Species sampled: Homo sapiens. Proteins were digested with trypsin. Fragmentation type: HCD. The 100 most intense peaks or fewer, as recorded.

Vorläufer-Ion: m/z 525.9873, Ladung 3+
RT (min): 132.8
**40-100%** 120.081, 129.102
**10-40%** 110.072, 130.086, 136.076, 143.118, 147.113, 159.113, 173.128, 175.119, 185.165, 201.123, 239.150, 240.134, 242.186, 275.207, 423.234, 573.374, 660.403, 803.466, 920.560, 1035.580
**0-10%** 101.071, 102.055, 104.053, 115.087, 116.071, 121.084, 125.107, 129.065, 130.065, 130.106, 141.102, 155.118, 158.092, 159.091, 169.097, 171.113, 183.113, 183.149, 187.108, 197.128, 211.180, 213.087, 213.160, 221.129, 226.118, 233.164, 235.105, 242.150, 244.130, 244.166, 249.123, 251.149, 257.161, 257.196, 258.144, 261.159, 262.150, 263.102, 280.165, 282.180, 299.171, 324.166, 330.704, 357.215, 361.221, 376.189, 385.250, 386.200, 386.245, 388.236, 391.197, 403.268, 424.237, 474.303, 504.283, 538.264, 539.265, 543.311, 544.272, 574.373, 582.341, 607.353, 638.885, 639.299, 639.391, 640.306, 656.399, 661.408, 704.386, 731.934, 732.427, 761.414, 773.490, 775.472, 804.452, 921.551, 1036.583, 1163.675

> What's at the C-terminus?
The residue is lysine (K).

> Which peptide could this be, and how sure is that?
LSVLKDFLSGIQKK
Match confidence: 99%
Other contenders: none

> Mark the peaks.
y1: 147.113
y2: 275.207
y3: 403.268
y5: 573.374
y6: 660.403
y6^2+: 330.704
y7: 773.490
y8: 920.560
y9: 1035.580
y10: 1163.675
y10^2+: 582.341
y11^2+: 638.885
y13^2+: 731.934
b2: 201.123
b6: 656.399
b7: 803.466
y1-H2O: 129.102
y1-NH3: 130.086
y2-H2O: 257.196
y3-NH3: 386.245
b2-H2O: 183.113
b3-H2O: 282.180
a2: 173.128
a7: 775.472
int(LSG-H2O): 240.134
int(LSG): 258.144
int(GIQ): 299.171
int(LKD): 357.215
int(DFL): 376.189
int(KDF): 391.197
int(LKDF): 504.283
immonium Q: 101.071
immonium F: 120.081
immonium F isotope: 121.084
y1-H2O isotope: 130.106
y5 isotope: 574.373
y11^2+ isotope: 639.391
y6 isotope: 661.408
y9 isotope: 1036.583